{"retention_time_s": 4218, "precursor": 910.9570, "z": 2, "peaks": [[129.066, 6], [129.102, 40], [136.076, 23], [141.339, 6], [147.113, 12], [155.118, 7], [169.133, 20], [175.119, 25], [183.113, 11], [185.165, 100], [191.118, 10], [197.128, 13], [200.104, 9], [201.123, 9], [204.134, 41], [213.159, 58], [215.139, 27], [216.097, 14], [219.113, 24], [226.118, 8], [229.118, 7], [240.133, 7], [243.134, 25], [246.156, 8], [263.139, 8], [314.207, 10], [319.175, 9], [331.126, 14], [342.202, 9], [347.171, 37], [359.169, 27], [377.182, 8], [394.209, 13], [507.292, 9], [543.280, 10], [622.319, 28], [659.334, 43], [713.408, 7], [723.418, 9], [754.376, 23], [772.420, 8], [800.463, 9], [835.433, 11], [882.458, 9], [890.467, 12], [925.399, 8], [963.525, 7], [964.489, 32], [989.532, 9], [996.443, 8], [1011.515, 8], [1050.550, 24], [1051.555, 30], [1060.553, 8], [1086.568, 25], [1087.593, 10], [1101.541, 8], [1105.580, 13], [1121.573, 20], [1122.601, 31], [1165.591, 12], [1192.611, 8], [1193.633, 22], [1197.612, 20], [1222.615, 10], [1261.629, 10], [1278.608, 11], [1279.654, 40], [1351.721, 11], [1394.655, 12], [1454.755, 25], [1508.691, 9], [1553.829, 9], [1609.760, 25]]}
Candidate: VITNDGGSIENVDIW[Trp->Kynurenin]GK
Posterior probability: 90%
Runners-up: none in contention
Monoisotopic mass: 1819.8952 Da; Mass error: +2.3 ppm; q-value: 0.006; Stretches of unproven order: V1-I2, N4-D5, G6-E10, N11-V12
Ions assigned: y1 147.113, y2 204.134, y3 394.209, y4 507.292, y5 622.319, y7 835.433, b2 213.159, b3 314.207, b5 543.280, y1-H2O 129.102, y3-NH3 377.182, a2 185.165, internal-TND 331.126

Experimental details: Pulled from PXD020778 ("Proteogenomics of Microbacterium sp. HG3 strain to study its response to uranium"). The specimen is from Microbacterium sp. Recorded for this sample: strain: HG3. Digestion: trypsin. Instrument | Q Exactive HF.